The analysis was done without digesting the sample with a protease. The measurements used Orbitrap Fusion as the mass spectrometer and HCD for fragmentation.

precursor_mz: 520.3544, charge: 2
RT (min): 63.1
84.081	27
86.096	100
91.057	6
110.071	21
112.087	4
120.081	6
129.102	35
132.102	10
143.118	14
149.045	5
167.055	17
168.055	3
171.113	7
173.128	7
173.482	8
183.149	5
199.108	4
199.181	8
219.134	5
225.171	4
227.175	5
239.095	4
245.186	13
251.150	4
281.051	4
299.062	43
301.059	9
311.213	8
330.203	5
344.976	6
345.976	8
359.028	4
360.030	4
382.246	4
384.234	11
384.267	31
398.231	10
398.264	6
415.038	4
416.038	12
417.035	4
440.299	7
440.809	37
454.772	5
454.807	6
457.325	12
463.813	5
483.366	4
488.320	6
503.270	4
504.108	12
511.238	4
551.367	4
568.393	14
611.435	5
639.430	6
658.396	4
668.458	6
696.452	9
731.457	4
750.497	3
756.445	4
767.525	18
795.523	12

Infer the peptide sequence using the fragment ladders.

For the precursor at m/z 520.3544 in charge state 2+, the neutral mass is 1038.694 Da.

b ions, from the N-terminus, starting at a proton (1.007):
b? 440.299: +439.292 = an unassigned stretch
b? 568.393: +128.094 = K
b? 639.430: +71.037 = A
b? 696.452: +57.022 = G
b? 795.523: +99.071 = V
Going from the last b ion to the whole peptide (MH+ minus water): 226.17 = possibly L/I + L/I

The steps fix (439.292 Da)KAGV(226.17 Da), where a mass stands for residues that they leave open.

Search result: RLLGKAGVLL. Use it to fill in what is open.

- RLLG: calculated 439.291, observed 439.292
- LL: calculated 226.168, observed 226.17
Peptide mass: 1038.691 Da (calculated).

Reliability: very high
Assigned peaks:
mz,ion
132.102,y1
245.186,y2
440.299,b4
568.393,b5
639.430,b6
696.452,b7
795.523,b8
398.264,b8++
454.807,b9++
227.175,y2-H2O
551.367,b5-NH3
311.213,b6-H2O++
611.435,a6
668.458,a7
767.525,a8
84.081,imm. K-NH3
86.096,imm. L/I
112.087,imm. R-NH3